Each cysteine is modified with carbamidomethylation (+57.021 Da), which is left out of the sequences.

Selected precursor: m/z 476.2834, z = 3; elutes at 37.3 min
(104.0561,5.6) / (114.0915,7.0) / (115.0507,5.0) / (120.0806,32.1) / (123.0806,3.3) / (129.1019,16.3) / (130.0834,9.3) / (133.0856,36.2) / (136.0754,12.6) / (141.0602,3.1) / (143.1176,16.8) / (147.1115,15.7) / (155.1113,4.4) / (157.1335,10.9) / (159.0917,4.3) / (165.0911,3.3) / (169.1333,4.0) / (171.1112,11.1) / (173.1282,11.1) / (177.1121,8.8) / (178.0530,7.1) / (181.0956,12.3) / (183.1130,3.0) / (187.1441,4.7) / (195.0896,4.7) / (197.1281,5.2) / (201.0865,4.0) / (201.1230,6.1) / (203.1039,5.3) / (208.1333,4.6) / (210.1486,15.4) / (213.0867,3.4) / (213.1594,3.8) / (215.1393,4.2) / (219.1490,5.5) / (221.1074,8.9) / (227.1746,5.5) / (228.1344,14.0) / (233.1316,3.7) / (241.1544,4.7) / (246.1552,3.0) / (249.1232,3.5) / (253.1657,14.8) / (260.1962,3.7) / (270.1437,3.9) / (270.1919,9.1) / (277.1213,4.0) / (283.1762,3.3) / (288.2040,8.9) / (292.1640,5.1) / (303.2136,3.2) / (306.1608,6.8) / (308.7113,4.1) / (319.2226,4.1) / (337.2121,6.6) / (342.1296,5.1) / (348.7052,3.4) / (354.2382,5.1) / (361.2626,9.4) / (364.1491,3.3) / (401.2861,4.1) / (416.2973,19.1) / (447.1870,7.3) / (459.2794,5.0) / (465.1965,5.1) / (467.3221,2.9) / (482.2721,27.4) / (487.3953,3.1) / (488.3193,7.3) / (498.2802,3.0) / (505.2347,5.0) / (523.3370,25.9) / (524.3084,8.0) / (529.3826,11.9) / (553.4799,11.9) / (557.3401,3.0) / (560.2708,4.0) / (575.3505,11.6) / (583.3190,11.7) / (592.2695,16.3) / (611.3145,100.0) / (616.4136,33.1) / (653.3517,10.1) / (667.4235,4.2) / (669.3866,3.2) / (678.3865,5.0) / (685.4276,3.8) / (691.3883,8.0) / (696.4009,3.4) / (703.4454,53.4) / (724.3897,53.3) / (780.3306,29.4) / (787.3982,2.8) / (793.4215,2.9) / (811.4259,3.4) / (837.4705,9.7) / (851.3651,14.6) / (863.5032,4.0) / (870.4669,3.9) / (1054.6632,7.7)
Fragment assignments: 147.1115 y1 | 303.2136 y2 | 416.2973 y3 | 529.3826 y4 | 616.4136 y5 | 308.7113 y5²⁺ | 703.4454 y6 | 270.1919 b2 | 482.2721 b4 | 611.3145 b5 | 306.1608 b5²⁺ | 811.4259 b7 | 129.1019 y1-H2O | 253.1657 b2-NH3 | 793.4215 b7-H2O | 583.3190 a5 | 342.1296 int. PDE
Interpretation: IRPDEISSIIRK
P(correct): 99%
Modified residues: none; Intensity explained: 34%; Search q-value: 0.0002; Protein: ATP synthase subunit alpha, chloroplastic (atpA, Q6YXK3); Position in protein: 4-15; Neutral mass: 1425.828 Da

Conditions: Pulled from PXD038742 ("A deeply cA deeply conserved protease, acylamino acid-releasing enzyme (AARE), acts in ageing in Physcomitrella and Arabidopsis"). Sample conditions: organism: Physcomitrella patens. The digesting enzyme was trypsin. Data acquired on Q Exactive.